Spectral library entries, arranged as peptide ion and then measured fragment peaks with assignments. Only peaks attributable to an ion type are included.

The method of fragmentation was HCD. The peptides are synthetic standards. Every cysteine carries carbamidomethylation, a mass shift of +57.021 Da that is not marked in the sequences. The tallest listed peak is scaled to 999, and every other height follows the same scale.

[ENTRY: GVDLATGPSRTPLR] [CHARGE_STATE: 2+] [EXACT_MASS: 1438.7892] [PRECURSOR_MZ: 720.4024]
mass|Relative|Ion
129.103|70|a2
157.097|45|b2
175.119|295|y1
201.124|35|DL-CO internal
229.118|30|DL internal
272.124|231|b3
300.157|20|DLA internal
343.161|24|TGPS internal
368.230|27|y3-NH3
385.208|49|b4
385.257|68|y3
413.751|20|y7²⁺
428.251|40|a5
442.262|58|y8²⁺
456.246|41|b5
484.273|25|y9-NH3²⁺
486.305|54|y4
492.780|41|y9²⁺
528.303|49|y10²⁺
557.292|16|b6
575.842|27|y11-H2O²⁺
584.844|999|y11²⁺
633.847|21|y12-NH3²⁺
642.356|61|y12²⁺
711.398|247|precursor-H2O²⁺
809.464|103|y7-NH3
866.485|147|y8-NH3
883.517|24|y8
954.497|27|b10
967.532|167|y9-NH3
984.561|19|y9
1038.568|100|y10-NH3
1055.564|43|b11
1237.689|62|a13
1265.683|83|b13
1283.689|27|y12
Reliability: 0.99

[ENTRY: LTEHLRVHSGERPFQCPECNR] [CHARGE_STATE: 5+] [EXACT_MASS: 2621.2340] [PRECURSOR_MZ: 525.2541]
mass|Relative|Ion
110.071|209|immonium H
133.043|425|immonium C(cam)
175.119|164|y1
187.144|176|a2
197.128|101|b2-H2O
215.139|121|b2
227.103|109|PE internal
289.162|136|y2
329.143|166|y5-H2O²⁺
338.148|236|y5²⁺
432.166|108|y3-NH3
449.192|999|y3
493.781|94|b8²⁺
553.962|194|b14³⁺
560.222|465|y4-H2O
578.234|333|y4
596.649|745|b15³⁺
649.992|228|b16³⁺
675.287|656|y5
714.674|209|y17³⁺
760.363|209|y18³⁺
818.859|102|y13²⁺
894.471|113|b15²⁺
Reliability: 0.99